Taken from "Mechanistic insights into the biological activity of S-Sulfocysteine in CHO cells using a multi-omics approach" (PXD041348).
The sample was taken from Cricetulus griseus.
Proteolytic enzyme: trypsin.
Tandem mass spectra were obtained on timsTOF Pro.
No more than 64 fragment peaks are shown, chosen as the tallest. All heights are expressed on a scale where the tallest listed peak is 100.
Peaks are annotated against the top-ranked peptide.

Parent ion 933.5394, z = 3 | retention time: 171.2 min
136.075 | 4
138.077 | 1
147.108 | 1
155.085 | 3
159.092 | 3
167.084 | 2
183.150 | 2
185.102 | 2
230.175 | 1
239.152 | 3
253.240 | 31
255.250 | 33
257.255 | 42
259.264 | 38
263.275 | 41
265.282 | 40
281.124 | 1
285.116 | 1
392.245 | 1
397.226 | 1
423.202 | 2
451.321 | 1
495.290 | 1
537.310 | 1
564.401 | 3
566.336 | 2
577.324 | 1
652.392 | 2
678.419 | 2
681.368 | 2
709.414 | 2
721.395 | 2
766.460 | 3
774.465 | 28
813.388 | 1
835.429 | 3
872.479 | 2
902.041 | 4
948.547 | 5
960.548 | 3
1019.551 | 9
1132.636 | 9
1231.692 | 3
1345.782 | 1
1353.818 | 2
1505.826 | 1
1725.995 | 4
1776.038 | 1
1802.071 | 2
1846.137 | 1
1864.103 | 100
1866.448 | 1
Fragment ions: 451.321 = y1 +K[TMTpro], 774.465 = y4 +PPE, 960.548 = y5 +W, 537.310 = b2 +[TMTpro]-MT, 721.395 = b4 +PS, 835.429 = b5 +N, 1019.551 = b7 +IA, 1132.636 = b8 +I, 1231.692 = b9 +V, 1725.995 = b14, 159.092 = Imm-W
ID: [TMTpro]-MTPSNIAIVLGPNLLWPPEK[TMTpro]
ID confidence: 0.90
Molecular formula: C118[13C]14H214N26[15N]4O33S; Calculated monoisotopic mass: 2797.6061 Da; Precursor mass error: -3.5 ppm; Intensity explained: 15%; Cleavages seen: 10 of 19; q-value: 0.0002